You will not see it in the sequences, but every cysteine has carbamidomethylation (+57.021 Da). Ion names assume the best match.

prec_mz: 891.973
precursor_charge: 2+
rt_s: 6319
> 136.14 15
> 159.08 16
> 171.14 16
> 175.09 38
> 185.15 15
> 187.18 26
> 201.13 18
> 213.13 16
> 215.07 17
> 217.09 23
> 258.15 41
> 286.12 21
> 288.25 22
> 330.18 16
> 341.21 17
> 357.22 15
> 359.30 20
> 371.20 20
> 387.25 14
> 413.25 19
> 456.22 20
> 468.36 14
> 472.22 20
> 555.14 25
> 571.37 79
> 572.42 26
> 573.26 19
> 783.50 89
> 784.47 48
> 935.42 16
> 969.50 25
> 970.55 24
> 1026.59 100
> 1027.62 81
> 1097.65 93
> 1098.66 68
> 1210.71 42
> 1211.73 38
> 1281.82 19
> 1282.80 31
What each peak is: y1 +R at 175.09; y2 +L at 288.25; y3 +V at 387.25; y5 +AL at 571.37; y7 +PD at 783.50; y8 +W at 969.50; y9 +G at 1026.59; y10 +A at 1097.65; y11 +L at 1210.71; y12 +A at 1281.82; b2 +TD at 217.09; b6 at 573.26; b4-H2O at 413.25; b6-H2O at 555.14; immonium W at 159.08; y5 iso1 at 572.42; y7 iso1 at 784.47; y9 iso1 at 1027.62; y10 iso1 at 1098.66; y11 iso1 at 1211.73
What it could be:
- TDVDAALAGWPDALVLR: high
Modified residues: none; Chemical formula: C80H127N21O25; Calculated monoisotopic mass: 1781.9312 Da; Share of listed intensity explained: 69%; Cleavages seen: 11 of 16; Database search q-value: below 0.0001; Source protein: NAD(+) diphosphatase (MSMEG_1946, A0QTS4); Organism: Mycolicibacterium smegmatis; Neutral mass: 1781.931 Da; Order not shown by the fragments: T1-D2, V3-A5, P11-D12, A13-L14

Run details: The sample was obtained from Mycolicibacterium smegmatis. Experimental condition: material: whole cells; medium: Middlebrook 7H9; time: mid-exponential phase (OD600 0.8); genotype: nagA deletion mutant. The digesting enzyme was trypsin. MS instrument: Orbitrap Fusion. Fragments were measured at unit resolution, so match them within 0.5 m/z.